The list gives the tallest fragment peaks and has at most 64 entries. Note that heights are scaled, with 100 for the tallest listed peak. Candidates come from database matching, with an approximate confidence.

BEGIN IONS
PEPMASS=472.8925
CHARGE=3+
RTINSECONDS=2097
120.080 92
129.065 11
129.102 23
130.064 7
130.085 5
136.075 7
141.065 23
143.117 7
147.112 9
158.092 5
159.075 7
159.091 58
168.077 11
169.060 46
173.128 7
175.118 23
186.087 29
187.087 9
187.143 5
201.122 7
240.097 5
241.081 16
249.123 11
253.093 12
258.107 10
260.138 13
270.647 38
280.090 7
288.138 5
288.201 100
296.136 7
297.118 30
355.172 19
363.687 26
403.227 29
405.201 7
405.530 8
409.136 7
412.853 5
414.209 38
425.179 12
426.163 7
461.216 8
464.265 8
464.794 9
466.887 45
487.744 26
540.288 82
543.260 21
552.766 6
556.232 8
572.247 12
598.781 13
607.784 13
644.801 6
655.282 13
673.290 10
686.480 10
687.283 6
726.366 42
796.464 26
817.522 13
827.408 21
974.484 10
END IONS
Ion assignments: 175.118 (y1 +R); 288.201 (y2 +L); 403.227 (y3 +D); 540.288 (y4 +H); 270.647 (y4²⁺); 726.366 (y5 +W); 363.687 (y5²⁺); 827.408 (y6 +T); 414.209 (y6²⁺); 974.484 (y7 +F); 487.744 (y7²⁺); 644.801 (y10²⁺ +GQE); 186.087 (b2 +QG); 355.172 (y5-NH3²⁺); 405.201 (y6-H2O²⁺); 543.260 (y8-H2O²⁺); 607.784 (y9-NH3²⁺); 168.077 (b2-H2O); 169.060 (b2-NH3); 296.136 (b3-H2O); 297.118 (b3-NH3); 425.179 (b4-H2O); 426.163 (b4-NH3); 572.247 (b5-H2O); 673.290 (b6-H2O); 556.232 (b9-H2O²⁺); 158.092 (a2); 466.887 (prec-H2O³⁺); 240.097 (int QE-H2O); 249.123 (int FT); 253.093 (int HD); 258.107 (int QE); 120.080 (imm. F); 159.091 (imm. W)
Top hit: QGQEFTWHDLR
Confidence: confident
Modifications: none
Chemical formula: C63H89N19O19
Calculated monoisotopic mass: 1415.6582 Da
Precursor mass error: -1.8 ppm
Bond coverage: 9 of 10
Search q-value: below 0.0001
Taxon: Caenorhabditis elegans
Observed mass: 1415.656 Da
Order not shown by the fragments: Q3-E4

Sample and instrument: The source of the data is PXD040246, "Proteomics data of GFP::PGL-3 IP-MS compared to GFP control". The material is from Caenorhabditis elegans. Sample details: material: embryos; treatment: heat stress (26 °C); extract: GFP-Trap immunoprecipitation. Peptides were generated by digestion with trypsin. Setup: Orbitrap Exploris 480, HCD.